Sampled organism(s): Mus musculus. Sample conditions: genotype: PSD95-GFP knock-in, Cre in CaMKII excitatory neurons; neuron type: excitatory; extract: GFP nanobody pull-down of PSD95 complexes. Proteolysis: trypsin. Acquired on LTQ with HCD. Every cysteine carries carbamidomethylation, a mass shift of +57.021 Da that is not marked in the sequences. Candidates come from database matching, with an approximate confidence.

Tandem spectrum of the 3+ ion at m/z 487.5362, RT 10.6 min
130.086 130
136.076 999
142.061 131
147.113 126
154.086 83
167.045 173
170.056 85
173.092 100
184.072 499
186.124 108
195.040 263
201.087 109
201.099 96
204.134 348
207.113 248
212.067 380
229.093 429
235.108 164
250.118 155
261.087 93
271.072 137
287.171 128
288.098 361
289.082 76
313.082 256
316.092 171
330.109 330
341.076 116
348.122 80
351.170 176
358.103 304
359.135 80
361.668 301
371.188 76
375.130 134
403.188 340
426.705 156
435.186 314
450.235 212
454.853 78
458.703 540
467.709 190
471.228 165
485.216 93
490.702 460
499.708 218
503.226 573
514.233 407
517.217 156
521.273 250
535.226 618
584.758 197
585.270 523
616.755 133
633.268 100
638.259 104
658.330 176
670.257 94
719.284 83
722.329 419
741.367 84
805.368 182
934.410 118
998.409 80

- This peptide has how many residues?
  Its length is 12 residues.

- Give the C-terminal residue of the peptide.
  It is lysine (K).

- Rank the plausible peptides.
  NNYAEM(+15.99)HAYM(+15.99)GK 99%

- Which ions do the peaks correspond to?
  136.076 Imm-Y | 535.226 y9²⁺ | 503.226 y9-CH4SO²⁺ | 585.270 y5 | 490.702 y8-H2O²⁺ | 229.093 b2 | 722.329 y6 | 514.233 y4 | 212.067 b2-NH3 | 204.134 y2 | 403.188 y7-CH4SO²⁺ | 435.186 y7²⁺ | 361.668 y6²⁺ | 521.273 y5-CH4SO | 207.113 int(YA-CO) | 499.708 y8²⁺ | 450.235 y4-CH4SO | 584.758 y10-CH4SO²⁺ | 467.709 y8-CH4SO²⁺ | 805.368 y7-CH4SO | 658.330 y6-CH4SO | 351.170 y3 | 235.108 int(YA) | 375.130 b3-NH3 | 616.755 y10²⁺ | 130.086 y1-NH3 | 287.171 y3-CH4SO | 147.113 y1 | 934.410 y8-CH4SO | 201.087 int(AE) | 186.124 y2-H2O | 173.092 int(AE-CO) | 201.099 a2 | 348.122 int(AEM(+15.99)) | 998.409 y8